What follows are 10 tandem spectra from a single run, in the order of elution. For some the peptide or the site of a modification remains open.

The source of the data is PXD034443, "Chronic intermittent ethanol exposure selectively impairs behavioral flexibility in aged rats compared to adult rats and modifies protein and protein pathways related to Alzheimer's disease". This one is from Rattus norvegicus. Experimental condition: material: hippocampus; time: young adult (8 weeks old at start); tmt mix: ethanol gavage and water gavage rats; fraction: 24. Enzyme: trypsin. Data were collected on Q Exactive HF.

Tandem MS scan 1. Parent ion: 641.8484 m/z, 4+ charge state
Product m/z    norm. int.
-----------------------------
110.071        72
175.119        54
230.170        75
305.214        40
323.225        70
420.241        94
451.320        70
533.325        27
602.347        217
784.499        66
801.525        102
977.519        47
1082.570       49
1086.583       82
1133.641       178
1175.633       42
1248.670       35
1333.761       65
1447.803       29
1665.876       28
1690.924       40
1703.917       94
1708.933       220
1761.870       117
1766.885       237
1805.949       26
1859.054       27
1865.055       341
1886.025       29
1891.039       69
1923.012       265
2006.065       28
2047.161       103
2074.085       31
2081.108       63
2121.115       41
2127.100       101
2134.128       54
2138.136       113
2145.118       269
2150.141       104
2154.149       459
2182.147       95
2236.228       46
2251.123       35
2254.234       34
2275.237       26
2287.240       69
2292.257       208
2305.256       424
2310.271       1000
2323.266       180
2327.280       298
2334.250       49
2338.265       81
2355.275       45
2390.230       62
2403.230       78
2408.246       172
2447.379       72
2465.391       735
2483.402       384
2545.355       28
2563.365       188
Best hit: (tmtpro)-DIS(ph)PSK(tmtpro)DNMSPPK(tmtpro)R
Reliability: 0.98
Lower-ranked matches: none found
Interpreted peaks: 175.119 (y1) | 305.214 (whole tag) | 420.241 (b1) | 533.325 (b2) | 602.347 (b3-H3PO4) | 784.499 (y4-NH3) | 801.525 (y4) | 1133.641 (y7) | 1248.670 (y8) | 1333.761 (b7-H3PO4) | 1447.803 (b8-H3PO4) | 1665.876 (b10-H3PO4) | 1865.055 (y11) | 2047.161 (y13-H3PO4) | 2145.118 (y13)

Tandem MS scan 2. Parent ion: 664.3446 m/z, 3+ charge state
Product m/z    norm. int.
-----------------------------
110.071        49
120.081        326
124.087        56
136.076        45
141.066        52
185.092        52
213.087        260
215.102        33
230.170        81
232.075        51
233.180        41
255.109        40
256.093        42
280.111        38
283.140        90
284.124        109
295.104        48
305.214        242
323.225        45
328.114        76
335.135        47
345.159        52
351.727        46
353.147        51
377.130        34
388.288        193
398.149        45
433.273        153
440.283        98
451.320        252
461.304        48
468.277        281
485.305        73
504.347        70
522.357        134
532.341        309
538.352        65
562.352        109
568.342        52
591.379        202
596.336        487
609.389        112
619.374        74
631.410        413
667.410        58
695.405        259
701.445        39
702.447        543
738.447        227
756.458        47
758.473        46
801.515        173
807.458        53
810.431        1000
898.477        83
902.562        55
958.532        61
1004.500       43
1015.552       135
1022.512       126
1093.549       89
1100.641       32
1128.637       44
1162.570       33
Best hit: (tmtpro)-YQVDPDAC(cam)FS(-h2o)AK(tmtpro)
Reliability: 0.85
Lower-ranked matches: something unlisted (0.15)
Protein: Non-selective voltage-gated ion channel VDAC1 (Vdac1, Q9Z2L0)
Interpreted peaks: 120.081 (imm(F)) | 136.076 (imm(Y)) | 141.066 (int S(-h2o)A) | 185.092 (int DP-CO) | 213.087 (int DP) | 215.102 (int VD) | 232.075 (int AC(cam)) | 284.124 (int PDA) | 305.214 (whole tag) | 328.114 (int DPD) | 377.130 (int C(cam)FS(-h2o)) | 440.283 (a1) | 451.320 (y1) | 468.277 (b1) | 504.347 (y2-H2O) | 522.357 (y2) | 568.342 (a2) | 591.379 (y3) | 596.336 (b2) | 667.410 (a3) | 695.405 (b3) | 738.447 (y4) | 810.431 (b4) | 898.477 (y5) | 1004.500 (b6-H2O) | 1022.512 (b6) | 1093.549 (b7)

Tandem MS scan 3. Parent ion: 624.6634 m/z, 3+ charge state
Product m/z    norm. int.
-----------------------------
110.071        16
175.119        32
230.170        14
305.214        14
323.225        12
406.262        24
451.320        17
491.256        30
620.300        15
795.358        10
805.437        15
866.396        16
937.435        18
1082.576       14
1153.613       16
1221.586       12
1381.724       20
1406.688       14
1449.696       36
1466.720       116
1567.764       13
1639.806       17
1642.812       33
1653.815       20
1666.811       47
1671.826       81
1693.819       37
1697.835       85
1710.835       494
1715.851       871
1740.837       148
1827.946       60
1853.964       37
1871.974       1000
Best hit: none found

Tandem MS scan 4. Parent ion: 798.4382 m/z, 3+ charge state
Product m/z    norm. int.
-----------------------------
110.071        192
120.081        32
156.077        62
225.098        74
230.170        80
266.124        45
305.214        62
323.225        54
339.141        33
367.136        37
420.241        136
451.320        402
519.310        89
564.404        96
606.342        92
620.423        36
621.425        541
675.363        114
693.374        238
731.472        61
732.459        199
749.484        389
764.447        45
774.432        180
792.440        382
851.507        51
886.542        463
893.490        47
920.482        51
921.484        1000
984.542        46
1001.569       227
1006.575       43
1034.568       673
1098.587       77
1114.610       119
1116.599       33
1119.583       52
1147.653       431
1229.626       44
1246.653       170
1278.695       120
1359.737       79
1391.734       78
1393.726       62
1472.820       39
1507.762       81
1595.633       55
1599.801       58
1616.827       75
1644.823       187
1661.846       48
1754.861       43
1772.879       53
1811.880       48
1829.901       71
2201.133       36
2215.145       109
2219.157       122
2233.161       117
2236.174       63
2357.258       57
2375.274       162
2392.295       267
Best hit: (tmtpro)-DVSSVELLMNN(deam)HQGIK(tmtpro)
Reliability: 0.98
Lower-ranked matches: none found
Interpreted peaks: 110.071 (imm(H)) | 266.124 (int HQ) | 305.214 (whole tag) | 367.136 (int NN(deam)H) | 420.241 (b1) | 451.320 (y1) | 519.310 (b2) | 564.404 (y2) | 606.342 (b3) | 621.425 (y3) | 675.363 (b4-H2O) | 693.374 (b4) | 731.472 (y4-H2O) | 732.459 (y4-NH3) | 749.484 (y4) | 764.447 (a5) | 774.432 (b5-H2O) | 792.440 (b5) | 886.542 (y5) | 893.490 (a6) | 921.484 (b6) | 984.542 (y6-NH3) | 1001.569 (y6) | 1006.575 (a7) | 1034.568 (b7) | 1098.587 (y7-NH3) | 1147.653 (b8) | 1229.626 (y8-NH3) | 1246.653 (y8) | 1278.695 (b9) | 1359.737 (y9) | 1472.820 (y10) | 1507.762 (b11) | 1616.827 (a12) | 1644.823 (b12) | 1754.861 (b13-H2O) | 1772.879 (b13) | 1811.880 (b14-H2O) | 1829.901 (b14)

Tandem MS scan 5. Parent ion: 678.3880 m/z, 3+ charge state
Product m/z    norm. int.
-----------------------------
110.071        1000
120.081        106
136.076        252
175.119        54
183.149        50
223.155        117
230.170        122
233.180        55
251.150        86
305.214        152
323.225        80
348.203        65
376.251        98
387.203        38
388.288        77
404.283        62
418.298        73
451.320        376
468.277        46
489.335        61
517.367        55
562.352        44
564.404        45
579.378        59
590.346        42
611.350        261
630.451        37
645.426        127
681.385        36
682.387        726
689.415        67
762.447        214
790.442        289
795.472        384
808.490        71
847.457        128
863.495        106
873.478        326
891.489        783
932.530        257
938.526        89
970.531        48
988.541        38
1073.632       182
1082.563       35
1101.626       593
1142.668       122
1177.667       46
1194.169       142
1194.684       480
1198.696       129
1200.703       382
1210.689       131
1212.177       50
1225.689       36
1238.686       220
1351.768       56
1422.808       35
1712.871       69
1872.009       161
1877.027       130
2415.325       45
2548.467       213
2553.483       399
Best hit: (tmtpro)-ALN(-nh3)GFTPLHIAC(cam)K(tmtpro)
Reliability: 0.70
Lower-ranked matches: something unlisted (0.30)
Interpreted peaks: 110.071 (imm(H)) | 120.081 (imm(F)) | 223.155 (int LH-CO) | 251.150 (int LH) | 305.214 (whole tag) | 348.203 (int PLH) | 376.251 (b1) | 451.320 (y1) | 489.335 (b2) | 611.350 (y2) | 682.387 (y3) | 762.447 (a5) | 790.442 (b5) | 795.472 (y4) | 863.495 (a6) | 873.478 (b6-H2O) | 891.489 (b6) | 932.530 (y5) | 970.531 (b7-H2O) | 988.541 (b7) | 1073.632 (a8) | 1101.626 (b8) | 1142.668 (y7) | 1210.689 (a9) | 1238.686 (b9) | 1351.768 (b10) | 1422.808 (b11)

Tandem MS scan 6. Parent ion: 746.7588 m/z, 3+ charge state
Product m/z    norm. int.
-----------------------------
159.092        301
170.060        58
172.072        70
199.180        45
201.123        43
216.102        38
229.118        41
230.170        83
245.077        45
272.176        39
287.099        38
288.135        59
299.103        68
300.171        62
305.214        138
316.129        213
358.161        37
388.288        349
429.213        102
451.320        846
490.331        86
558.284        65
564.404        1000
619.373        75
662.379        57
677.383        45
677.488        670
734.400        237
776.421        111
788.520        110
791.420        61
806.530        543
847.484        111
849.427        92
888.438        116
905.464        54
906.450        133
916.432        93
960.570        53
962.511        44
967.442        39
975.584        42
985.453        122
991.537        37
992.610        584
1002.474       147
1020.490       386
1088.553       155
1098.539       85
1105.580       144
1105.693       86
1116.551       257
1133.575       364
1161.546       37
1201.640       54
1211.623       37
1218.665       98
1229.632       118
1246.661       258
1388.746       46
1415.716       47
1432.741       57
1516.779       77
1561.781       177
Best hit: NGDGK(tmtpro)EDLIWEILK(tmtpro)
Reliability: 0.99
Lower-ranked matches: none found
Interpreted peaks: 159.092 (imm(W)) | 172.072 (b2) | 201.123 (int DL-CO) | 229.118 (int DL) | 245.077 (int ED) | 272.176 (int IW-CO) | 287.099 (b3) | 288.135 (int WE-CO) | 300.171 (int IW) | 305.214 (whole tag) | 316.129 (int WE) | 358.161 (int EDL) | 429.213 (int IWE) | 451.320 (y1) | 490.331 (int GK(tmtpro)) | 558.284 (b8-H2O^2) | 564.404 (y2) | 619.373 (int GK(tmtpro)E) | 662.379 (int GDGK(tmtpro)) | 677.383 (int K(tmtpro)ED) | 677.488 (y3) | 734.400 (int DGK(tmtpro)E) | 776.421 (b5) | 788.520 (y4-H2O) | 806.530 (y4) | 888.438 (b6-NH3) | 905.464 (b6) | 975.584 (y5-NH3) | 992.610 (y5) | 1002.474 (b7-H2O) | 1020.490 (b7) | 1105.580 (a8) | 1105.693 (y6) | 1116.551 (b8-NH3) | 1133.575 (b8) | 1218.665 (a9) | 1229.632 (b9-NH3) | 1246.661 (b9) | 1415.716 (b10-NH3) | 1432.741 (b10) | 1561.781 (b11)

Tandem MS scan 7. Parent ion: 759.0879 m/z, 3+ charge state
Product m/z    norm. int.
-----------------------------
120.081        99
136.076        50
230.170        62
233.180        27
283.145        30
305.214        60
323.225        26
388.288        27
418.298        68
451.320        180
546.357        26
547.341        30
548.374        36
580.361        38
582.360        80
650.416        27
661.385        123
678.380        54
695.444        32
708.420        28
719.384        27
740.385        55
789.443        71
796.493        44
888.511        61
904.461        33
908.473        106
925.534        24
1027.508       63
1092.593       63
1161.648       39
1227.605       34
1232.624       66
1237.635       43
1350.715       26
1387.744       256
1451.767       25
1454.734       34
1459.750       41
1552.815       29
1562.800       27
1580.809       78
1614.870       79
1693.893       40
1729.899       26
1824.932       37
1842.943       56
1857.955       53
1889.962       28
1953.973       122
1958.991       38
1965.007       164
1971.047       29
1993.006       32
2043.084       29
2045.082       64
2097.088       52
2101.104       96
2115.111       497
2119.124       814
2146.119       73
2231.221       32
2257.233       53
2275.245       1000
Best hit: (tmtpro)-LQDQVPETIETLMK(tmtpro) + a sodium ion in place of a proton (+21.982 Da) (site open)
Reliability: 0.90
Lower-ranked matches: none found
Protein: Phospholipid-transporting ATPase (Atp8a1, A6JDA0)
Interpreted peaks: 305.214 (whole tag) | 418.298 (b1) | 451.320 (y1) | 546.357 (b2) | 582.360 (y2) | 661.385 (b3) | 695.444 (y3) | 789.443 (b4) | 796.493 (y4) | 888.511 (b5) | 925.534 (y5) | 1237.635 (b8) | 1350.715 (b9) | 1387.744 (y9) | 1552.815 (a11) | 1562.800 (b11-H2O) | 1580.809 (b11) | 1614.870 (y11) | 1693.893 (b12) | 1729.899 (y12) | 1824.932 (b13) | 1857.955 (y13) | 2275.245 (prec)

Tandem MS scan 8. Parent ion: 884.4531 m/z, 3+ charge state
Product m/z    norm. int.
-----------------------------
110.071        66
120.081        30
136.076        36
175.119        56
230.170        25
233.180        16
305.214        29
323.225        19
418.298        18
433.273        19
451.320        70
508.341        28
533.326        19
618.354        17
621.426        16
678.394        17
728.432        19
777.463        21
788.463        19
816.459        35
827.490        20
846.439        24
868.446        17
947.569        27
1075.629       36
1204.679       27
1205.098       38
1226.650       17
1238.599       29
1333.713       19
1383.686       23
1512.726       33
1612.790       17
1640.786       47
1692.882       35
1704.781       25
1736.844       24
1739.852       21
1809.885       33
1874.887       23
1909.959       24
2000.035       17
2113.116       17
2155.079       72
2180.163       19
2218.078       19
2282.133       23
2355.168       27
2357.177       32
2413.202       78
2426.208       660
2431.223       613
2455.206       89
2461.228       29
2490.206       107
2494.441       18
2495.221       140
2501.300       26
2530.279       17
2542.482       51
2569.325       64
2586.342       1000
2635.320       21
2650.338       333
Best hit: (tmtpro)-QGQYSPM(ox)AIEEQVAVIYAGVR with a sodium ion in place of a proton (+21.982 Da) (unlocalised)
Reliability: 0.40
Lower-ranked matches: something unlisted (0.60)
Interpreted peaks: 136.076 (imm(Y)) | 175.119 (y1) | 305.214 (whole tag) | 433.273 (b1) | 618.354 (b3) | 678.394 (y6) | 777.463 (y7) | 868.446 (b5) | 947.569 (y9) | 1075.629 (y10) | 1204.679 (y11) | 1383.686 (b10-CH4SO) | 1512.726 (b11-CH4SO) | 1640.786 (b12-CH4SO) | 1704.781 (b12) | 1739.852 (b13-CH4SO) | 1874.887 (b14) | 1909.959 (b15-CH4SO) | 2155.079 (y20-CH4SO)

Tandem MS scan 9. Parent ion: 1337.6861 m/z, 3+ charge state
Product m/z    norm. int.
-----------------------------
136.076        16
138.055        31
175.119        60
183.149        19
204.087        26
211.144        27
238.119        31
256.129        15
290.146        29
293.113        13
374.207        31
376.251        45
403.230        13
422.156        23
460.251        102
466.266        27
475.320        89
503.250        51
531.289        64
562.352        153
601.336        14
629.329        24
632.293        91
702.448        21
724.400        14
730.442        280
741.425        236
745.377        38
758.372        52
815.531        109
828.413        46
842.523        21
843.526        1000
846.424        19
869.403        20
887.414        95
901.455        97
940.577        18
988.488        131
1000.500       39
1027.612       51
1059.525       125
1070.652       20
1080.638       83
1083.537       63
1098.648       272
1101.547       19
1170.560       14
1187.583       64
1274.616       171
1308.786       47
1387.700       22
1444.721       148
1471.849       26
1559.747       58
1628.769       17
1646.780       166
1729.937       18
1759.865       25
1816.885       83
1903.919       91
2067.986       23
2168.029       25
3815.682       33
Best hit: (tmtpro)-AVSPAIPSAPLYEEITYSGISDGLSQASC(cam)PLAGLDR via the M+1 peak
Reliability: 0.99
Lower-ranked matches: none found
Protein: E3 ubiquitin-protein ligase MGRN1 (Mgrn1, Q5XIQ4)
Interpreted peaks: 136.076 (imm(Y)) | 175.119 (y1) | 183.149 (int IP-CO) | 211.144 (int IP) | 238.119 (int SPA-H2O) | 256.129 (int SPA) | 290.146 (y2) | 293.113 (int YE) | 374.207 (int PLY) | 376.251 (b1) | 403.230 (y3) | 422.156 (int YEE) | 460.251 (y4) | 466.266 (int PAIPS) | 475.320 (b2) | 503.250 (int PLYE) | 531.289 (y5) | 562.352 (b3) | 629.329 (int PSAPLY) | 632.293 (int PLYEE) | 702.448 (a5) | 724.400 (y7-NH3) | 730.442 (b5) | 741.425 (y7) | 745.377 (int PLYEEI) | 815.531 (a6) | 843.526 (b6) | 901.455 (y8) | 940.577 (b7) | 988.488 (y9) | 1027.612 (b8) | 1059.525 (y10) | 1070.652 (a9) | 1080.638 (b9-H2O) | 1098.648 (b9) | 1170.560 (y11-NH3) | 1187.583 (y11) | 1274.616 (y12) | 1308.786 (b11) | 1387.700 (y13) | 1444.721 (y14) | 1471.849 (b12) | 1559.747 (y15) | 1628.769 (y16-H2O) | 1646.780 (y16) | 1729.937 (b14) | 1759.865 (y17) | 1816.885 (y18) | 1903.919 (y19) | 2168.029 (y21)

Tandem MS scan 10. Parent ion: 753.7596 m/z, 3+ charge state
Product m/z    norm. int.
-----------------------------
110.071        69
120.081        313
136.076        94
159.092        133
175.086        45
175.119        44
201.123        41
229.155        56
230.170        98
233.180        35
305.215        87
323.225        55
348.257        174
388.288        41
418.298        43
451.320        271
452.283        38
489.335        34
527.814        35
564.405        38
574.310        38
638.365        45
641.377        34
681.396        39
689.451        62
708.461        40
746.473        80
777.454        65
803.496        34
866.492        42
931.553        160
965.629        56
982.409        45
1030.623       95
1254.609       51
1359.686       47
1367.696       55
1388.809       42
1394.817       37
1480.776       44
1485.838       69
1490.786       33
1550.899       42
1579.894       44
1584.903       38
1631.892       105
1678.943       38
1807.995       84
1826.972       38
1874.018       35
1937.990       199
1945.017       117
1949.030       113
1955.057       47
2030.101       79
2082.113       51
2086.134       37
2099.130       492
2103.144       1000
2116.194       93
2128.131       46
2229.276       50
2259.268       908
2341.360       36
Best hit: unidentified